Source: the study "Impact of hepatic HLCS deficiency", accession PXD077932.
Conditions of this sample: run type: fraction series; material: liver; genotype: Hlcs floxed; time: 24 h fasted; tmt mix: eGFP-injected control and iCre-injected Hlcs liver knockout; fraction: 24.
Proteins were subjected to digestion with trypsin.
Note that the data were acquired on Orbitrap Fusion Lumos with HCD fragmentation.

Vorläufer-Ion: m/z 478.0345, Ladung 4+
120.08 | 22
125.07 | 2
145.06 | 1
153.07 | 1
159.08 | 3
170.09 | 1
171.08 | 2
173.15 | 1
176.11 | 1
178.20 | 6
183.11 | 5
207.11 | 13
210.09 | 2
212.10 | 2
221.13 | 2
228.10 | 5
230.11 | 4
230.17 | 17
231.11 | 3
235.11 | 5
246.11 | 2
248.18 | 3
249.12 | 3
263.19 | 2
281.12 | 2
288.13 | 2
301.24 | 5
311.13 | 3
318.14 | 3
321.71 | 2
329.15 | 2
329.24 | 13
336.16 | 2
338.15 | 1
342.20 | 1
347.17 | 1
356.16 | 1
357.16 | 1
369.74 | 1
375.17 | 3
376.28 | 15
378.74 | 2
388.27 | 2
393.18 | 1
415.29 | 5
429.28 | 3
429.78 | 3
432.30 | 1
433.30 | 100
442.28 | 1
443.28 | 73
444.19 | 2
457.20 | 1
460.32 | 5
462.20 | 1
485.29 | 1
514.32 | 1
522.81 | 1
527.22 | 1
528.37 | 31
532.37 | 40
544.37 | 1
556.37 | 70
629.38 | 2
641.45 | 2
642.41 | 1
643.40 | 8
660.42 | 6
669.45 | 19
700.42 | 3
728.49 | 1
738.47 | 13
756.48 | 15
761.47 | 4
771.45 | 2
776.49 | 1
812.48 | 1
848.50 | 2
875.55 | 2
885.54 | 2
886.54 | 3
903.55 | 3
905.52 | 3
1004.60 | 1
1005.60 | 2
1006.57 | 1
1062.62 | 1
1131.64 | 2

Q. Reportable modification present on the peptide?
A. Yes, report a TMT 6/10/11-plex tag on the N-terminus and a TMT 6/10/11-plex tag on K14.

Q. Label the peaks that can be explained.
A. y1 at 376.28, y2 at 433.30, y3 at 532.37, y4 at 660.42, y5 at 761.47, y6 at 848.50, y7 at 905.52, y8 at 1006.57, b1 at 329.24, b2 at 443.28, b3 at 556.37, b4 at 669.45, b5 at 756.48, b6 at 903.55, b7 at 1004.60, y4-H2O at 642.41, y4-NH3 at 643.40, b5-H2O at 738.47, b6-H2O at 885.54, a1 at 301.24, a2 at 415.29, a3 at 528.37, a4 at 641.45, a5 at 728.49, a6 at 875.55, internal GS at 145.06, internal TG at 159.08, internal SF-CO at 207.11, internal TQ-H2O at 212.10, internal FT-CO at 221.13, internal TGS-H2O at 228.10, internal TQ at 230.11, internal FT-H2O at 231.11, internal SF at 235.11, internal TGS at 246.11, internal FT at 249.12, internal SFT-H2O at 318.14, internal SFT at 336.16, internal SFTG at 393.18, F immonium at 120.08, tag ion at 230.17

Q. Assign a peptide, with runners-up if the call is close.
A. [+229.1629]-VNLLSFTGSTQVGK[+229.1629] - 99%